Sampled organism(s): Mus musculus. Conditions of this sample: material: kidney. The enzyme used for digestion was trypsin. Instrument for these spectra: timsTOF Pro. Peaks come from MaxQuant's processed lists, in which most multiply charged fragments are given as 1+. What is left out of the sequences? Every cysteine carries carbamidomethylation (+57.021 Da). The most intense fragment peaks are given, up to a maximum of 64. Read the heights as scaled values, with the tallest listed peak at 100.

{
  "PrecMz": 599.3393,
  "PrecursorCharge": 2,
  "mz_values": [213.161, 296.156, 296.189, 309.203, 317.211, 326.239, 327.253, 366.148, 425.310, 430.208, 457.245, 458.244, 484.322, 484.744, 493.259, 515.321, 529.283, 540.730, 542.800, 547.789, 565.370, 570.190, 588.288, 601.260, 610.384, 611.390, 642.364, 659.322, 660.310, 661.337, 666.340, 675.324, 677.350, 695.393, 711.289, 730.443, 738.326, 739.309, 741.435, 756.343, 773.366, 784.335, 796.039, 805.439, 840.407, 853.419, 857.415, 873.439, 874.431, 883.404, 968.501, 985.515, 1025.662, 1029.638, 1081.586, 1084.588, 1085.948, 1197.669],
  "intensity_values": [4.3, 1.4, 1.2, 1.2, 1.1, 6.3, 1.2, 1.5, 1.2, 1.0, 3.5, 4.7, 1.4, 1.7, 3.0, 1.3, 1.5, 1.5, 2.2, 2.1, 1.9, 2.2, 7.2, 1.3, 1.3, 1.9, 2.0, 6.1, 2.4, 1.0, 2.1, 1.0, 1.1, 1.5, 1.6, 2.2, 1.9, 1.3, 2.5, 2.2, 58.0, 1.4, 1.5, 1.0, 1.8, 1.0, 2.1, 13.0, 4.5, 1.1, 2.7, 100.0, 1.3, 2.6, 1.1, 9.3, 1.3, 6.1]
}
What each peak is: b2 213.161; b3 326.239; internal-AMY 366.148; b4 425.310; y3 457.245; y8-NH3^2 484.744; y8^2 493.259; y9^2 542.800; y4 588.288; b6 610.384; y5 659.322; b7 741.435; y6-NH3 756.343; y6 773.366; y8-NH3 968.501; y8 985.515; y9 1084.588; precursor 1197.669
Leading candidate: LVLVNAMYFK (confident)
Monoisotopic mass: 1196.6628 Da
Precursor error: +1.1 ppm
Intensity explained: 74%
Backbone bonds with an ion: 7 of 9
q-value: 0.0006
From protein: Serpin B8 (Serpinb8, O08800)
Position in protein: 159-168
Protein's organism: Mus musculus
Measured neutral mass: 1196.664 Da